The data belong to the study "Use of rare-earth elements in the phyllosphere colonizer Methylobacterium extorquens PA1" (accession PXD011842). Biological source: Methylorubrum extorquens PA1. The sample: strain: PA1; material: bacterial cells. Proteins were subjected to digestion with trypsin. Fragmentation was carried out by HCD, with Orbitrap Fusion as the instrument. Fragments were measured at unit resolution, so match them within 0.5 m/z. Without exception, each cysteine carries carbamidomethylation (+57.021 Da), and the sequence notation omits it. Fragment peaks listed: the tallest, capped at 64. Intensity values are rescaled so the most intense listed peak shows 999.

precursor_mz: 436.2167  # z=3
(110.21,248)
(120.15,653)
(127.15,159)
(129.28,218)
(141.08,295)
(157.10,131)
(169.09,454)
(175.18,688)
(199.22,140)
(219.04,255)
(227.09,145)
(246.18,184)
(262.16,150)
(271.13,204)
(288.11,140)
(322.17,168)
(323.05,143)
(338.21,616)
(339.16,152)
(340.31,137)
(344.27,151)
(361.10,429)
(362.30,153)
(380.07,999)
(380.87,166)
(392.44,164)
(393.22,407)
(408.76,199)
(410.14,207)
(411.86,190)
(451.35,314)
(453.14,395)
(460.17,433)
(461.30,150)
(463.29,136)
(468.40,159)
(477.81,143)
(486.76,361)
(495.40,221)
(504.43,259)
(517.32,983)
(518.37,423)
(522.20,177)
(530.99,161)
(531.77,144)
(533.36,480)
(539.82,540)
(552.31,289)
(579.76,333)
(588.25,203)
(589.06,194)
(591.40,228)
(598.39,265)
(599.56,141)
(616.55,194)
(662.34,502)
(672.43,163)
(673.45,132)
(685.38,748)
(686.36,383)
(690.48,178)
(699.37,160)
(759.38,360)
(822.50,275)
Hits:
  MPAANHSFYLR: 0.99
Modified residues: none
Formula: C59H87N17O15S
Calculated mass: 1305.6288 Da
Mass error: -0.4 ppm
Bonds covered: 8 of 10
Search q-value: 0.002
Precursor neutral mass: 1305.628 Da
Ion assignments: 685.38 -> y5 | 175.18 -> y1 | 120.15 -> imm. F | 539.82 -> y9^2 | 686.36 -> y5 M+1 | 451.35 -> y3 | 822.50 -> y6 | 598.39 -> y4 | 504.43 -> y8^2 | 110.21 -> imm. H | 411.86 -> y6^2 | 288.11 -> y2